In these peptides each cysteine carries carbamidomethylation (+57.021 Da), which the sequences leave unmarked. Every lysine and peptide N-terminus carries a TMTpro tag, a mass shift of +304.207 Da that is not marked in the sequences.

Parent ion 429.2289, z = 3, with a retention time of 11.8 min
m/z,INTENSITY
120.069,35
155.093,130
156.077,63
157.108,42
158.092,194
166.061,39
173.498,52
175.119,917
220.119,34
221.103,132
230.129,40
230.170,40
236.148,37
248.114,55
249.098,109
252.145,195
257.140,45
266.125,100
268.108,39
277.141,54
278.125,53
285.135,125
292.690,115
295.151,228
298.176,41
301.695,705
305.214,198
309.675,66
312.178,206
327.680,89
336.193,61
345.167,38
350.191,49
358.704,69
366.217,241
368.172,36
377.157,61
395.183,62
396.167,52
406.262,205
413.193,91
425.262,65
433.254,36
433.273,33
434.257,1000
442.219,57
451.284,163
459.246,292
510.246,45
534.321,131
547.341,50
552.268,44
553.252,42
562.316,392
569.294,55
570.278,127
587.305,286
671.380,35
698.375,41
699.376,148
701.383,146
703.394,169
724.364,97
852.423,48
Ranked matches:
  EQHQFHR 0.99
Calculated mass: 1284.6648 Da; Protein match: Spectrin beta chain, non-erythrocytic 2 (Sptbn2, Q9QWN8); Location: 1489-1495; Taxon: Rattus norvegicus; Measured neutral mass: 1284.665 Da; Residues the ladder does not order: none
Annotated peaks:
434.257  b(1)
175.119  y(1)
562.316  b(2)
459.246  y(3)
587.305  y(4)
295.151  y(2)-NH3
312.178  y(2)
406.262  a(1)
305.214  cleaved tag
158.092  y(1)-NH3
699.376  b(3)
534.321  a(2)
570.278  y(4)-NH3
285.135  internal FH
266.125  internal QH
724.364  y(5)
413.193  internal HQF
442.219  y(3)-NH3
569.294  y(4)-H2O
350.191  b(3) 2+
852.423  y(6)
257.140  internal FH-CO
157.108  y(1)-H2O
230.129  y(3) 2+
671.380  a(3)

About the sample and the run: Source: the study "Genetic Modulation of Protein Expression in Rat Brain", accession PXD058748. Sample from Rattus norvegicus. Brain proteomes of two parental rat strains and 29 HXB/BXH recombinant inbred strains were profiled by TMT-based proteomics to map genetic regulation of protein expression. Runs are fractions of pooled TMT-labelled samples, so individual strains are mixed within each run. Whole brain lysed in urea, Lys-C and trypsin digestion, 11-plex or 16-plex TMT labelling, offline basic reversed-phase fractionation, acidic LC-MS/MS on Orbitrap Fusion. Sample details: material: whole brain. Proteins were proteolysed with trypsin. Spectra were acquired by HCD fragmentation; the instrument was Orbitrap Fusion.